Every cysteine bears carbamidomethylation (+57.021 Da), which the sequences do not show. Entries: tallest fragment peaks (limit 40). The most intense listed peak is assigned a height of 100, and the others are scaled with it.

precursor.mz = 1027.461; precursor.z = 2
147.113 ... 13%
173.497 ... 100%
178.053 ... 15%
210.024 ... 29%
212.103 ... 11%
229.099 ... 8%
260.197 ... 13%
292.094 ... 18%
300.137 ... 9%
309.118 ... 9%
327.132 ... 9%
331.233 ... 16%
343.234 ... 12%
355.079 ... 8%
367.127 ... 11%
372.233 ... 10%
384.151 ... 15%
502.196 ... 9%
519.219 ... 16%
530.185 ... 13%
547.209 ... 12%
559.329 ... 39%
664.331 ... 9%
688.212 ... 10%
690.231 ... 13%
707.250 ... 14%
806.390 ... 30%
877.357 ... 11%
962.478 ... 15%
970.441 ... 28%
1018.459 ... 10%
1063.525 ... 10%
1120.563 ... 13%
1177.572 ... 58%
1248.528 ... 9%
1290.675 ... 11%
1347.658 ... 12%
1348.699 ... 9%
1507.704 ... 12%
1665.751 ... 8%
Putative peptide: NPDGYCGLGGTGVSCPMAIK [high, 99%]
Modifications: only the fixed ones
Molecular formula: C85H136N24O29S3
Calculated mass: 2052.9067 Da
Share of listed intensity explained: 63%
Bond coverage: 16 of 19
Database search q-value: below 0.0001
Residues the ladder does not order: G12-V13, S14-C15, P16-M17
Fragment ions: [(1177.572, "y12"), (559.329, "y5"), (806.390, "y7"), (970.441, "y19²⁺"), (519.219, "a5"), (331.233, "y3"), (384.151, "b4"), (962.478, "y9"), (707.250, "b6"), (1120.563, "y11"), (530.185, "b5-NH3"), (260.197, "y2"), (147.113, "y1"), (1347.658, "y14"), (547.209, "b5"), (1507.704, "y15"), (212.103, "b2"), (1290.675, "y13"), (367.127, "b4-NH3"), (877.357, "b8"), (1018.459, "precursor-H2O²⁺"), (1063.525, "y10"), (300.137, "int(PMA)"), (327.132, "b3"), (1248.528, "b13"), (309.118, "b3-H2O"), (229.099, "int(PM)")]

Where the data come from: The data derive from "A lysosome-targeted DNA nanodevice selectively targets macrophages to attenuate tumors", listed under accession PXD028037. Species: Mus musculus. Proteins were proteolysed with trypsin. Instrument: Orbitrap Fusion Lumos; fragmentation: HCD.